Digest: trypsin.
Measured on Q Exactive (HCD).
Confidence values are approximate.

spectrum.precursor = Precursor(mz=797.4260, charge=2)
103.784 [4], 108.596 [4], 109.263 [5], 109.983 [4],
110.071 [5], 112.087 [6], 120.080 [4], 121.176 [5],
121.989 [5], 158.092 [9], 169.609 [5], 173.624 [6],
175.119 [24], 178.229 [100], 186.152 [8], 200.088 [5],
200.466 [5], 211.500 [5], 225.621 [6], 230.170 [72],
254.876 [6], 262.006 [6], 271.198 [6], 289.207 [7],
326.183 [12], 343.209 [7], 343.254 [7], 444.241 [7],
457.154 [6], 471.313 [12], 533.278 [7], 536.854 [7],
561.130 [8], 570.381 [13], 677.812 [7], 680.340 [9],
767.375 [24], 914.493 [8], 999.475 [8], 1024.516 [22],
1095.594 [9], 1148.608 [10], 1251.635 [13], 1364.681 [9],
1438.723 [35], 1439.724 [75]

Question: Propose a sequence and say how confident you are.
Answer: (+229.16)-SESFSISGVQPAR (0.99)

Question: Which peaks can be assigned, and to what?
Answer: immonium R-NH3 112.09, immonium F 120.08, y1-NH3 158.09, y1 175.12, cleaved tag 230.17, a1 289.21, y3-NH3 326.18, y3 343.21, b3 533.28, b4 680.34, b5 767.38, y9 914.49, b8 1024.52, y11 1148.61, b10 1251.64

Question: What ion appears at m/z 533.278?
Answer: The ion b3 accounts for m/z 533.278: the first 3 residues (SES), charge 1+.